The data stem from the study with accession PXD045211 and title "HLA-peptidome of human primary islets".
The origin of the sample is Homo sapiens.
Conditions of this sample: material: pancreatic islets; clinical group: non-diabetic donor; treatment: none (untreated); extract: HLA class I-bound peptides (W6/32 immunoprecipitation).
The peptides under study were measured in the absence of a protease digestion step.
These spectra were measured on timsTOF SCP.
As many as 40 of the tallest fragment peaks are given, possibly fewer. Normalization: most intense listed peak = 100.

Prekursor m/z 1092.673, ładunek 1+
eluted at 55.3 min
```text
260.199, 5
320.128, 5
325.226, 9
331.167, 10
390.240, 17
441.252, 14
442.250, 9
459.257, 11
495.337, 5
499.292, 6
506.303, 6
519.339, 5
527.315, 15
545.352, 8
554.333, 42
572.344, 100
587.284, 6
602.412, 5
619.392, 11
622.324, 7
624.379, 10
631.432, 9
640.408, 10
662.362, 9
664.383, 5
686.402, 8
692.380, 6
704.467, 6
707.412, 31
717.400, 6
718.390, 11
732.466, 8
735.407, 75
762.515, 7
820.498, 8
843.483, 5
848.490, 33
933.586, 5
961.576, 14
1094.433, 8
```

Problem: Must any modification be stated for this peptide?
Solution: Nope.

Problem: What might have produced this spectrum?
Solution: TQTKLYLIL
Reliability: firm, 99%

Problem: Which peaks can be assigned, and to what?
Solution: 331.167: b3 | 390.240: int(LYL) | 441.252: b4-H2O | 459.257: b4 | 506.303: int(TKLY) | 554.333: b5-H2O | 572.344: b5 | 707.412: a6 | 717.400: b6-H2O | 735.407: b6 | 762.515: y6 | 820.498: a7 | 848.490: b7 | 933.586: a8 | 961.576: b8

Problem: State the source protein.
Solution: SNF-related serine/threonine-protein kinase (SNRK, Q9NRH2), residues 84 to 92.

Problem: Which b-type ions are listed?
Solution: b3, b4, b5, b6, b7 and b8.